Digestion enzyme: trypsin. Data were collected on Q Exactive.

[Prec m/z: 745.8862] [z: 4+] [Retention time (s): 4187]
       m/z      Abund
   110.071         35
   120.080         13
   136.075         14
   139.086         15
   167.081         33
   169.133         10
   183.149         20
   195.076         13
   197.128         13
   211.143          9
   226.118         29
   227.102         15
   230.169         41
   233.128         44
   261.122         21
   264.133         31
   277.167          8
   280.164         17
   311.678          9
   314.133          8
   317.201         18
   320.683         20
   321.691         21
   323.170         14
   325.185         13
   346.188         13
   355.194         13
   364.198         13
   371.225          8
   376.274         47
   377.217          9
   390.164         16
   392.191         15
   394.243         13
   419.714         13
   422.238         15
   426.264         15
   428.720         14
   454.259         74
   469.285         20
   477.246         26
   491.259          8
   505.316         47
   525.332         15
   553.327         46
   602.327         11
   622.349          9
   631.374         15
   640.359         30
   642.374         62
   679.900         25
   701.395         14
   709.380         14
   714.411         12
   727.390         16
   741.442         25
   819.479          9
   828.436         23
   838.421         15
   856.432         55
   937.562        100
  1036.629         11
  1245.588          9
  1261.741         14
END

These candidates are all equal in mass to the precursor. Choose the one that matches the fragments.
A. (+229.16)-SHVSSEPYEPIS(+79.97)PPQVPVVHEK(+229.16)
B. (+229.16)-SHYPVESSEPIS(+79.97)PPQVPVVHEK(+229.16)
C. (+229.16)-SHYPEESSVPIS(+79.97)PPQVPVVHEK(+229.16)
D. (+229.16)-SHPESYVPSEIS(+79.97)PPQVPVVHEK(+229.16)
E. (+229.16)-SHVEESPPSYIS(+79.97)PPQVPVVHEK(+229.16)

The answer is A, (+229.16)-SHVSSEPYEPIS(+79.97)PPQVPVVHEK(+229.16).

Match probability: 0.99
Peaks accounted for: imm H (110.071), imm Y (136.075), int VP-28 (169.133), int PI-28 (183.149), int VP (197.128), int PI (211.143), int PQ (226.118), int EP (227.102), cleaved tag (230.169), int PY-28 (233.128), int PY (261.122), b3^2+ (277.167), b4-18^2+ (311.678), int SEP (314.133), b1 (317.201), b4^2+ (320.683), y3^2+ (321.691), int PPQ (323.170), int PQV (325.185), b5-18^2+ (355.194), b5^2+ (364.198), y4^2+ (371.225), y1 (376.274), int EPY (390.164), b6-18^2+ (419.714), int PPQV (422.238), a2 (426.264), b6^2+ (428.720), b2 (454.259), y6^2+ (469.285), b7^2+ (477.246), y2 (505.316), a3 (525.332), b3 (553.327), b4-18 (622.349), y9^2+ (631.374), b4 (640.359), y3 (642.374), y10^2+ (679.900), b5-18 (709.380), y11-98^2+ (714.411), b5 (727.390), y4 (741.442), y13-98^2+ (819.479), a6 (828.436), b6-18 (838.421), b6 (856.432), y6 (937.562), y7 (1036.629), b9 (1245.588), y9 (1261.741)